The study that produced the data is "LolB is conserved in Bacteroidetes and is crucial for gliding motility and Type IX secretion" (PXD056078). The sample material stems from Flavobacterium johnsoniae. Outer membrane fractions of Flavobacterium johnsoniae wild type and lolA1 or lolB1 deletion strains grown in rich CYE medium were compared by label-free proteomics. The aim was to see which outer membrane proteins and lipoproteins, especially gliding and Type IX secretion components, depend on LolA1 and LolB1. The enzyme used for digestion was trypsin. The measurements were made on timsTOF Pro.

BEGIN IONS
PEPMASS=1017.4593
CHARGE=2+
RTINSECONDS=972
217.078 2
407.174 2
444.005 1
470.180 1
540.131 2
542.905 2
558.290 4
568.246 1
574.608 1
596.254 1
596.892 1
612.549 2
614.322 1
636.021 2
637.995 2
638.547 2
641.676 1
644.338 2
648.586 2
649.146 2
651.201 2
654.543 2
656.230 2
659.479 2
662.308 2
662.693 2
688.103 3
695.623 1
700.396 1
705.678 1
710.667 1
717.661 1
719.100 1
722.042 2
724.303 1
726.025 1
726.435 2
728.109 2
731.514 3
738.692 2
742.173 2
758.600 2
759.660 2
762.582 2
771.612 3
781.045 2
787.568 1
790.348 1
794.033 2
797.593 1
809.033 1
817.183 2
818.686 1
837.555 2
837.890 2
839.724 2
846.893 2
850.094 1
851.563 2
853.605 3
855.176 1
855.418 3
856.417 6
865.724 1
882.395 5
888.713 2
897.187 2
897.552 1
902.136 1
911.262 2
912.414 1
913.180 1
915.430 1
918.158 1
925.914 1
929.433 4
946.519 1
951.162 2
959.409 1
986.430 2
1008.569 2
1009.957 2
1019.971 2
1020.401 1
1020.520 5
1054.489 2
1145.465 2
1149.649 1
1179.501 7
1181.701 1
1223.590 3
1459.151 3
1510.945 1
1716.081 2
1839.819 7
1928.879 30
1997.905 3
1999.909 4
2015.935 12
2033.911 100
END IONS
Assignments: 407.174: y_4, 724.303: y_7 +EST, 1179.501: y_12, 558.290: b_6, 855.418: b_9 +PEA, 1223.590: b_13, 929.433: b_19 2+, 1928.879: b_20 +A, 1839.819: b_19-H2O, 2033.911: parent
Shortlist:
- KAEGTAPEAPAAESESTTEAS (low, 55%)